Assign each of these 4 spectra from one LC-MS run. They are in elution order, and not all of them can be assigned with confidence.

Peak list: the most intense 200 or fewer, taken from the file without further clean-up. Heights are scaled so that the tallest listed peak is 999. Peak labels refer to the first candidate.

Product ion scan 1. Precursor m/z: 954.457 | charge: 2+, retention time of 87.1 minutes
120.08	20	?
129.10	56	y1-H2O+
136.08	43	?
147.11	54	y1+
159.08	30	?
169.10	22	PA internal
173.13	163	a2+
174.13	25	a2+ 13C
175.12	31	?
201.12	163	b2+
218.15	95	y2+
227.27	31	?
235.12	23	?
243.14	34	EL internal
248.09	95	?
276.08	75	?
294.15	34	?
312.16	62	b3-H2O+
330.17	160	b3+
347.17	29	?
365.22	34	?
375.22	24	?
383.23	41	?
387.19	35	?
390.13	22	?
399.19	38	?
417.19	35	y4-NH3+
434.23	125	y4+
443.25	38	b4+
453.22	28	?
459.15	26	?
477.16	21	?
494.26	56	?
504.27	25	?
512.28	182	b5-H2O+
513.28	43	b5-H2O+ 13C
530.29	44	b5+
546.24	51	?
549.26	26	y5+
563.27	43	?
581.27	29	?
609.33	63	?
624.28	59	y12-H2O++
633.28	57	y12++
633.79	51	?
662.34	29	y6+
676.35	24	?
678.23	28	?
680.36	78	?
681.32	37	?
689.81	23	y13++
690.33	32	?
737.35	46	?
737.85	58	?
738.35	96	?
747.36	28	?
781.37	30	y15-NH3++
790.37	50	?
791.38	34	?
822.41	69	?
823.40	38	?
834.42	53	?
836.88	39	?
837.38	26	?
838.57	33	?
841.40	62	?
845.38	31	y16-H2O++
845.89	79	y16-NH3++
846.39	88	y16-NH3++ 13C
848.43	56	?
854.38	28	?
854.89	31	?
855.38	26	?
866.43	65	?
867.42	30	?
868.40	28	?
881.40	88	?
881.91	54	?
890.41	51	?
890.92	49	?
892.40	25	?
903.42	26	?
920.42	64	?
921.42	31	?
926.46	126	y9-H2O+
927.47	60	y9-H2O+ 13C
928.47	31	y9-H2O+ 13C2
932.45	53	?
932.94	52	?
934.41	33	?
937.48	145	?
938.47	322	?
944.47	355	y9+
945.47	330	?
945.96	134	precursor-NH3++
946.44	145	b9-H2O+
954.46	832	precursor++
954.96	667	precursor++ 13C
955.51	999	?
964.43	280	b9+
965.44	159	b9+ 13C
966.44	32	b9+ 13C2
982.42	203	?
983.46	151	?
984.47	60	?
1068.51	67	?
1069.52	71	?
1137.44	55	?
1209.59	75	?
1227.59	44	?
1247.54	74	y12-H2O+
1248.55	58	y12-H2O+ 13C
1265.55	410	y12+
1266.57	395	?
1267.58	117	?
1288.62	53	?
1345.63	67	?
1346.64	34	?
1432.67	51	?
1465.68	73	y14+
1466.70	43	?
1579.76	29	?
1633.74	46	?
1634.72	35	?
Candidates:
- TVELSIPADPANLDSEAK + a potassium ion in place of a proton (+37.956 Da) (site open), probability 90%
Protein's organism: Homo sapiens

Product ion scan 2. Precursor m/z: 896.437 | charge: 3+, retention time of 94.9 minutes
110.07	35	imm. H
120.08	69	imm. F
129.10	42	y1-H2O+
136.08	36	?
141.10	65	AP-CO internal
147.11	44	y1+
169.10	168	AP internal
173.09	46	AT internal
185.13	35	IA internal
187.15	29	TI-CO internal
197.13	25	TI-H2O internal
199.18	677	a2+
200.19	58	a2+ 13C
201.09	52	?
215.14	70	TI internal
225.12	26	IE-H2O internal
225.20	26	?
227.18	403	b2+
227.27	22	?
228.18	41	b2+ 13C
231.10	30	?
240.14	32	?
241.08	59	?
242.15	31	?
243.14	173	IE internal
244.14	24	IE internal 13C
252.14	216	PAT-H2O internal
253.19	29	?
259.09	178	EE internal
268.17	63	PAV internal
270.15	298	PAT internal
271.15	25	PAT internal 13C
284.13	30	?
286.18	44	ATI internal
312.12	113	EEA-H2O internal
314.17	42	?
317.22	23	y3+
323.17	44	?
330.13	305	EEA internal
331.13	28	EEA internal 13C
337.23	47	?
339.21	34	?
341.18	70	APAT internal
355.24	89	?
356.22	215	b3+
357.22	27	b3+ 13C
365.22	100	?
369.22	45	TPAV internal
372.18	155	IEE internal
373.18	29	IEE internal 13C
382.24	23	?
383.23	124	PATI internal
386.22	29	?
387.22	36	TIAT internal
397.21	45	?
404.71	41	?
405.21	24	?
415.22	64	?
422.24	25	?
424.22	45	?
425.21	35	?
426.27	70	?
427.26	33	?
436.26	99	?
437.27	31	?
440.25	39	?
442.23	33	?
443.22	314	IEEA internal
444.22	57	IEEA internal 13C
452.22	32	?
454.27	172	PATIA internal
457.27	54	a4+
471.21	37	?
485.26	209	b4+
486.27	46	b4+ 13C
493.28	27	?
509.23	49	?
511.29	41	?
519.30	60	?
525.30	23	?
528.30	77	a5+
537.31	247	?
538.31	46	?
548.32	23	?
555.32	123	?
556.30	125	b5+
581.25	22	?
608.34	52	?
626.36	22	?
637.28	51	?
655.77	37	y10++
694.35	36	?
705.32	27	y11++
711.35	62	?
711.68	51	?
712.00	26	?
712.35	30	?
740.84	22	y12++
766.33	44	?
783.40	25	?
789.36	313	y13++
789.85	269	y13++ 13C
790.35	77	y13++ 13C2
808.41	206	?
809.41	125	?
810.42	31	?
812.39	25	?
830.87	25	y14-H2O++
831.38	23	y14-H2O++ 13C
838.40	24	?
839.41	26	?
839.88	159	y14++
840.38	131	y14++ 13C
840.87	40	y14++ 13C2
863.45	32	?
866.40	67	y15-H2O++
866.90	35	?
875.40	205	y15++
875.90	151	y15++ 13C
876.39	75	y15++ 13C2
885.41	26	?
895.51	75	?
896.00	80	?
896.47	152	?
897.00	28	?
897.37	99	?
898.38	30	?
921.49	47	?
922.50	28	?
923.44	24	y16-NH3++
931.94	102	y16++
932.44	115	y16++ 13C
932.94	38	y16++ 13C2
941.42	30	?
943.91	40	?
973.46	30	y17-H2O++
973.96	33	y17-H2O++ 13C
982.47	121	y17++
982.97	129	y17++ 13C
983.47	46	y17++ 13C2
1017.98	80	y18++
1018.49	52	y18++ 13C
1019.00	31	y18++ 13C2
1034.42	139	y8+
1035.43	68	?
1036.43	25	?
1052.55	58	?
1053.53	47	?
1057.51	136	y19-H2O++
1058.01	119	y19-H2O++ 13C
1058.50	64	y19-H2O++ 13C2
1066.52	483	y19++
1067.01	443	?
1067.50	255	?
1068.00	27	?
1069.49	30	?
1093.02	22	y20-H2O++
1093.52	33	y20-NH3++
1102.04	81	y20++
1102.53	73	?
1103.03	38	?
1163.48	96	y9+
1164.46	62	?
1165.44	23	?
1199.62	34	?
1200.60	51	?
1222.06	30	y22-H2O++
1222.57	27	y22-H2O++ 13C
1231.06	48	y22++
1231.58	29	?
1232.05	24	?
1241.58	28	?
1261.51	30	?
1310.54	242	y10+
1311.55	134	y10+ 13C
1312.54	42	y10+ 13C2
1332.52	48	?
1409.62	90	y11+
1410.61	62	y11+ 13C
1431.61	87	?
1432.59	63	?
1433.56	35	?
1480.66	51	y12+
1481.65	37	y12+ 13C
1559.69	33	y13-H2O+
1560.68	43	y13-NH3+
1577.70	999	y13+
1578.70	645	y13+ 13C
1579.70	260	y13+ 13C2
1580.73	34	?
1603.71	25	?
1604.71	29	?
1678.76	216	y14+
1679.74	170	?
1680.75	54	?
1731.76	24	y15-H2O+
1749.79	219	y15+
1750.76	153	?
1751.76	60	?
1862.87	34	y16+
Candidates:
- IIEEAPATIATPAVFEHM(diox)EQC(cam)AVK, probability 70%

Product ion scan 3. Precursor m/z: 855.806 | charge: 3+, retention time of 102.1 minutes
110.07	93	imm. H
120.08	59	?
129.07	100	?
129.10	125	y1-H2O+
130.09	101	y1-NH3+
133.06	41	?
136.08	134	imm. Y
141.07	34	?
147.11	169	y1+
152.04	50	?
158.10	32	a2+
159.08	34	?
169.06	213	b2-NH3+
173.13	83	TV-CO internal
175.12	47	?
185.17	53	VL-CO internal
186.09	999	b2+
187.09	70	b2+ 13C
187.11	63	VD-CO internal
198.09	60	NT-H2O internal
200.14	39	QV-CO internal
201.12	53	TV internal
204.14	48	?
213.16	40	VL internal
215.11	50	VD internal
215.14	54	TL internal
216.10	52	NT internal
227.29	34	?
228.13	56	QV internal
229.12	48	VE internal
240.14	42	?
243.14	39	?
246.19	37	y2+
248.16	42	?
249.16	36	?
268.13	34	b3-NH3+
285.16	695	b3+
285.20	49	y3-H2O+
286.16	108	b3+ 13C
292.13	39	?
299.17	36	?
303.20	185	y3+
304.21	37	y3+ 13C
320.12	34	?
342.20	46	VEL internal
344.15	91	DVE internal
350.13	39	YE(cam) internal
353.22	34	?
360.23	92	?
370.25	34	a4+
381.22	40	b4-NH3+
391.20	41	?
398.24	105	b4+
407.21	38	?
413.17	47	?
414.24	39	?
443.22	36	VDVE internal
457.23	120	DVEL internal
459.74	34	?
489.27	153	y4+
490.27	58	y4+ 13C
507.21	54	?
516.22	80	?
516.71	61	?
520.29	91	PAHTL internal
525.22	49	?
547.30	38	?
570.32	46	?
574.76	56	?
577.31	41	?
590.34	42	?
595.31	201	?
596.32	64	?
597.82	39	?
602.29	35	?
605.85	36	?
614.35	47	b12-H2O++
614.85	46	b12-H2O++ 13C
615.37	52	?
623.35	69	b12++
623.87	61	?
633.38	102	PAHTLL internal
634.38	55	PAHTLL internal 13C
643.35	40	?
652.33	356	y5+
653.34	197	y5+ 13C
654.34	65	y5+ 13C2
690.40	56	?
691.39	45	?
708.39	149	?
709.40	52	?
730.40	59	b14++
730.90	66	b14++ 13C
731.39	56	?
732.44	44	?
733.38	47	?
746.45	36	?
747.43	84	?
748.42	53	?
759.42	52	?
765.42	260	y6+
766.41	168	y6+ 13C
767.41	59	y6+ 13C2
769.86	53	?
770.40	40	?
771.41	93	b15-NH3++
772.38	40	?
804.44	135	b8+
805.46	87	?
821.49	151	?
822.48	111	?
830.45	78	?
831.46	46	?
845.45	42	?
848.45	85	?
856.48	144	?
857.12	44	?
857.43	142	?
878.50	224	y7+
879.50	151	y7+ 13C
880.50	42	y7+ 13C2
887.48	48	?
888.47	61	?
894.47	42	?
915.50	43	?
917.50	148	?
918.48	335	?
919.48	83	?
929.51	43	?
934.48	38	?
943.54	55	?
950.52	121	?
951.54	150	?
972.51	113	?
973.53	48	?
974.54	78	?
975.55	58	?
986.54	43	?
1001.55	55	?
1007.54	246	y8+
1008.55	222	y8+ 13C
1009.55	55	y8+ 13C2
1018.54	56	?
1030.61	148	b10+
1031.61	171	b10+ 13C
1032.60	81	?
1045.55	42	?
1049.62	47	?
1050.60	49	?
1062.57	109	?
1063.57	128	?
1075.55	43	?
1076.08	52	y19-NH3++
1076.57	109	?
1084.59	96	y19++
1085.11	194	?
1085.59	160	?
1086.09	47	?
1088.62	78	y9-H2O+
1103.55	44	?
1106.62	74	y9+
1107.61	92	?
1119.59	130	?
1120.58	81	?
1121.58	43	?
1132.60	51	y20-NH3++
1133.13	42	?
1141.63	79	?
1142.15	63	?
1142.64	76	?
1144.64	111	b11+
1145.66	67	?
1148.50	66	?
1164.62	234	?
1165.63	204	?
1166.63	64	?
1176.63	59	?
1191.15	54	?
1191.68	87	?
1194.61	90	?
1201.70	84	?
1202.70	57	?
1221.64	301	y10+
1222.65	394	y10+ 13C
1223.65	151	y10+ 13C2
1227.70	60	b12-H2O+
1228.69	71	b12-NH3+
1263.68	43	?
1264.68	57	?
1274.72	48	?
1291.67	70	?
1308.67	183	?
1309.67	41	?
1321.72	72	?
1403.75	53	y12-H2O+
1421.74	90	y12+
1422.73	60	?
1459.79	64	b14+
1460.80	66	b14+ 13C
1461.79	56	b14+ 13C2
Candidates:
- GQVLPAHTLLNTVDVELIYE(cam)GVK, probability 70%

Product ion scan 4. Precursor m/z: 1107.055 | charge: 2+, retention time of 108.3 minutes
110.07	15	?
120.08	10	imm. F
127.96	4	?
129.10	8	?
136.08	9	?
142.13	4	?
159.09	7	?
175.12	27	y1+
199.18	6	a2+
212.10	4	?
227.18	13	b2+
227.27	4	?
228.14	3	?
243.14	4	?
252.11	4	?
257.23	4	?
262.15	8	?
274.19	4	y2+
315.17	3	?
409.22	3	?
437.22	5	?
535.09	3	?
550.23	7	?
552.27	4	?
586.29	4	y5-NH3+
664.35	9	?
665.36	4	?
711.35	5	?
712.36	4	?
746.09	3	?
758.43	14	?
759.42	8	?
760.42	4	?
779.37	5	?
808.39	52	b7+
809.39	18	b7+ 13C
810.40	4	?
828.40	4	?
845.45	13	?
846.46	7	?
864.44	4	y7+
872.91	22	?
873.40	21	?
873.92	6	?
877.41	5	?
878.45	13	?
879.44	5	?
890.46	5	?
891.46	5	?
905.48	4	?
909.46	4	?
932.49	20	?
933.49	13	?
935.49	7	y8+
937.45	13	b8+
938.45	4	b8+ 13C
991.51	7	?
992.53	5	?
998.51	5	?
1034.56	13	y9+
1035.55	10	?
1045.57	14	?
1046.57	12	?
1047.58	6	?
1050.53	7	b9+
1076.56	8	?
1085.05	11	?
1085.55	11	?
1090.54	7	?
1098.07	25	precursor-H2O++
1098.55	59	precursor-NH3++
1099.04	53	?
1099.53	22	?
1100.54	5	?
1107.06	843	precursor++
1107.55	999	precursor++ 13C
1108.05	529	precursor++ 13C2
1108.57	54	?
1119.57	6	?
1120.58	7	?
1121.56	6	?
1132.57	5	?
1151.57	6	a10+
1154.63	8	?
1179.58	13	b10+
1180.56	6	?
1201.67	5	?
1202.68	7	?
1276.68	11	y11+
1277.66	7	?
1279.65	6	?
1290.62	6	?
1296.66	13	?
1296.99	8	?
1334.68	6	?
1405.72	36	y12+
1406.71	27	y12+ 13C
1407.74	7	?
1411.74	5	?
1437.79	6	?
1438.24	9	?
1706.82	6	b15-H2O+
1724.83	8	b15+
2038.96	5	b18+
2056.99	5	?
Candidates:
- LLLEAMDELEVAFNNTNVR, carrying a sodium ion in place of a proton (+21.982 Da) at an undetermined site, probability 90%
Protein's organism: Homo sapiens

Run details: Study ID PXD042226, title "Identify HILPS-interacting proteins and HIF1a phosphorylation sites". The sample analysed here came from Homo sapiens. Sample details: material: RNA pull-down eluate; treatment: bait: biotinylated antisense HILPS RNA (control). The proteins were cleaved with trypsin. The instrument was Q Exactive, and the fragmentation method was HCD.